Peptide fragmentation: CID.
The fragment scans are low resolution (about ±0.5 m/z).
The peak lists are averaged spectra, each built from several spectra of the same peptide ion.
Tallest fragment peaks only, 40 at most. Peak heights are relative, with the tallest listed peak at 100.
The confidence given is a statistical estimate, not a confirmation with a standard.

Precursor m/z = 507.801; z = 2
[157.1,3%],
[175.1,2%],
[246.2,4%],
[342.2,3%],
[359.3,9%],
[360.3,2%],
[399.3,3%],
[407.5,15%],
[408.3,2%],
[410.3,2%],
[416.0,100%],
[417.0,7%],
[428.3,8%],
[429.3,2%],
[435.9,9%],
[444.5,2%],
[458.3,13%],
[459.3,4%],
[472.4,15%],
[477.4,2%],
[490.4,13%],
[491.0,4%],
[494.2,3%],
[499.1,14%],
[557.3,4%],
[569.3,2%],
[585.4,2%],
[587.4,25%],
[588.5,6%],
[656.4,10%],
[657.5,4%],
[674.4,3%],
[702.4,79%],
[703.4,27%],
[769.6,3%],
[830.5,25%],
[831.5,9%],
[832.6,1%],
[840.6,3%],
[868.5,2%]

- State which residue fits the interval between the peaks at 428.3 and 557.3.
  The gap is 129.0, which matches glutamate (E), residue mass 129.0.

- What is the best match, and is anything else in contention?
  ALKDEVIAR
Chance of being right: 0.99
Next best: none close

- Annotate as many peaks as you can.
  y1 (175.1), y2 (246.2), y3-NH3 (342.2), y3 (359.3), y3 isotope (360.3), b4-H2O (410.3), y7++ (416.0), b4 (428.3), b4 isotope (429.3), y4 (458.3), y4 isotope (459.3), y8++ (472.4), precursor-H2O++ (499.1), b5 (557.3), y5 (587.4), y5 isotope (588.5), b6 (656.4), b6 isotope (657.5), y6 (702.4), y6 isotope (703.4), b7 (769.6), y7 (830.5), y7 isotope (831.5), b8 (840.6)

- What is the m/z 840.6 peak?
  m/z 840.6: b8, the first 8 residues (ALKDEVIA), charge 1+.

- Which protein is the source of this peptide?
  Methylglyoxal reductase DkgB (dkgB, P30863), residues 186 to 194.

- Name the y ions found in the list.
  y1, y2, y3, y4, y5, y6, y7 and y8.